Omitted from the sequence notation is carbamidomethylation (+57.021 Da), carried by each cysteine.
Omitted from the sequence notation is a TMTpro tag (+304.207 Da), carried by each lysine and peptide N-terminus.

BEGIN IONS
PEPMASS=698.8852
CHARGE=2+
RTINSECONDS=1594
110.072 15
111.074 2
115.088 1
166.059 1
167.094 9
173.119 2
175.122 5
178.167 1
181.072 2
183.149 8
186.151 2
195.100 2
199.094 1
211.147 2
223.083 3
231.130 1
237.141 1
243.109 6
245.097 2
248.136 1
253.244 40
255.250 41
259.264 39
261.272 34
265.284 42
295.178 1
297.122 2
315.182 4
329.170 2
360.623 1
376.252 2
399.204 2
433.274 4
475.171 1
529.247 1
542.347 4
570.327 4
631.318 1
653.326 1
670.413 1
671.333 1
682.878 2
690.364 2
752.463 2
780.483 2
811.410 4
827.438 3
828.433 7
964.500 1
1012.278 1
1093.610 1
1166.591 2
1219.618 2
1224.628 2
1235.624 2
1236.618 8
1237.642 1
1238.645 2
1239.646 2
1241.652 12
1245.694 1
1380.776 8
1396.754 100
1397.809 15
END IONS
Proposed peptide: AGHPLAQNER (0.70); alternatively something else (0.30)
Annotated peaks:
y1: 175.122
y7: 827.438
y8: 964.500
b1: 376.252
b2: 433.274
b3: 570.327
b8: 1093.610
Imm-H: 110.072
Imm-H M+1: 111.074

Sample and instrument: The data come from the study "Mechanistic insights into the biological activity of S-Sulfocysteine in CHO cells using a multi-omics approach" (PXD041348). The sample analysed here came from Cricetulus griseus. Recorded for this sample: run type: fraction series; strain: CHO-K1 GS; material: cells; extract: tryptic peptides, high pH reversed-phase fraction; fraction: fraction 2. enzyme=trypsin. The instrument was timsTOF Pro.